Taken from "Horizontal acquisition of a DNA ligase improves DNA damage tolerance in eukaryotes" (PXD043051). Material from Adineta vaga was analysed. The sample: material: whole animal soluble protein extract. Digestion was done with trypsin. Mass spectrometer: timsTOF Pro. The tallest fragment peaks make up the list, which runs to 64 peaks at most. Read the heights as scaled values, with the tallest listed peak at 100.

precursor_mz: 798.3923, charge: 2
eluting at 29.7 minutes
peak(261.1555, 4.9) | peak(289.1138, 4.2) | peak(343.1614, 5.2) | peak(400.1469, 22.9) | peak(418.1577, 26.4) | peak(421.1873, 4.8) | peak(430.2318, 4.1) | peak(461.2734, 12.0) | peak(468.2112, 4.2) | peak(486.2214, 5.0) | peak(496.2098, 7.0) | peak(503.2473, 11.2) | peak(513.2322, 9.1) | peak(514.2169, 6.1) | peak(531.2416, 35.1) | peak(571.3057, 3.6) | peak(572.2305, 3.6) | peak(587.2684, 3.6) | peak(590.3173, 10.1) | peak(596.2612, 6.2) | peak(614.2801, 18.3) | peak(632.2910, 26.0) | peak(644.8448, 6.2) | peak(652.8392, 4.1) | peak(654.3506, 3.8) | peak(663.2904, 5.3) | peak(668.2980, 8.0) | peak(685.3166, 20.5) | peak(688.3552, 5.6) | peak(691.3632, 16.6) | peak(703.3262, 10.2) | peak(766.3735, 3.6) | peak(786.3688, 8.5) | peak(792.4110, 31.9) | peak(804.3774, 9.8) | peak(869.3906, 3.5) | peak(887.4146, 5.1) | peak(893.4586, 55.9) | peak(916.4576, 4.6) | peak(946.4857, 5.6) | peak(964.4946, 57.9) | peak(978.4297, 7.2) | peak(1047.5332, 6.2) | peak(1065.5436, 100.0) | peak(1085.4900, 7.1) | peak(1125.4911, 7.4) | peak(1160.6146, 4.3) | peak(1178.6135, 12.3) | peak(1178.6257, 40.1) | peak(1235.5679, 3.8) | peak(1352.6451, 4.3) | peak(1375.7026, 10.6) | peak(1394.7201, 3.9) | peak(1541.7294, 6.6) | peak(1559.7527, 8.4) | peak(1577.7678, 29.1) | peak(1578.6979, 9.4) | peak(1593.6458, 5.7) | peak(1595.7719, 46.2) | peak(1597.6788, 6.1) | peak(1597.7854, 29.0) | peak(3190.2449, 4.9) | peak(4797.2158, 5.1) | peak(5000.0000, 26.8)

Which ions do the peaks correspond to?
- 1065.5436: y10
- 964.4946: y9
- 893.4586: y8
- 1595.7719: precursor
- 1178.6257: y11
- 531.2416: b5
- 792.4110: y7
- 418.1577: b4
- 632.2910: b6
- 400.1469: b4-H2O
- 685.3166: b7-H2O
- 614.2801: b6-H2O
- 691.3632: y6
- 461.2734: y4
- 503.2473: a5
- 1375.7026: y13-H2O
- 703.3262: b7
- 590.3173: y5
- 804.3774: b8
- 513.2322: b5-H2O
- 786.3688: b8-H2O
- 1047.5332: y10-H2O
- 644.8448: y12-H2O 2+
- 514.2169: b5-NH3
- 688.3552: y13-H2O 2+
- 946.4857: y9-H2O
- 887.4146: b9-H2O
- 261.1555: y2
- 1160.6146: y11-H2O
- 430.2318: int. SQLT

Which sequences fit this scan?
DSSQLTATTTETVNK (99%)

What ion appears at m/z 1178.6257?
m/z 1178.6257 is labelled y11, which refers to the last 11 residues (LTATTTETVNK), charge 1+.

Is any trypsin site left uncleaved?
None present.